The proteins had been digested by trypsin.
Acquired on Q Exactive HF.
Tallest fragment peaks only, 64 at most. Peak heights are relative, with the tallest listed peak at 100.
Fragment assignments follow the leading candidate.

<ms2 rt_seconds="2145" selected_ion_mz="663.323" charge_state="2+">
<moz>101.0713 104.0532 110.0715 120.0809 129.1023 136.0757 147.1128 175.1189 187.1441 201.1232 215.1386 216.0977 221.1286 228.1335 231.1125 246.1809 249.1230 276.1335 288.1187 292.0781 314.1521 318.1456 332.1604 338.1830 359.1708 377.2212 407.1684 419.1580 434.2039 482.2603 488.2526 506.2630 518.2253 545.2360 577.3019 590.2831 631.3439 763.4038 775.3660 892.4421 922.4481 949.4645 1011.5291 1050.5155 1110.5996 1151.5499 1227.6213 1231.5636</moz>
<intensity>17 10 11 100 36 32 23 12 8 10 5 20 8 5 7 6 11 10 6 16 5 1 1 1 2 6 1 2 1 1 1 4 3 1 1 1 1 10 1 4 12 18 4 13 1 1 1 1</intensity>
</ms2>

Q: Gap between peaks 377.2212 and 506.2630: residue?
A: Gap of 129.0418 observed, consistent with residue mass 129.0426 for glutamate (E).

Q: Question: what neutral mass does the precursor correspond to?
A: It comes to 1324.631 Da, via (m/z − 1.00728) × 2.

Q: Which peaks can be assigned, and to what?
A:
147.1128: y1
246.1809: y2
377.2212: y3
506.2630: y4
577.3019: y5
763.4038: y7
892.4421: y8
949.4645: y9
1050.5155: y10
276.1335: b3
434.2039: b5
129.1023: y1-18
488.2526: y4-18
590.2831: y11-18^2
359.1708: b4-18
545.2360: b6-18
101.0713: a2
221.1286: FT-28 internal
231.1125: FT-18 internal
249.1230: FT internal
288.1187: TGE internal
419.1580: SAEM internal
104.0532: imm. M
120.0809: imm. F

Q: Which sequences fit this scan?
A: GAFTGEVSAEMVK, 0.99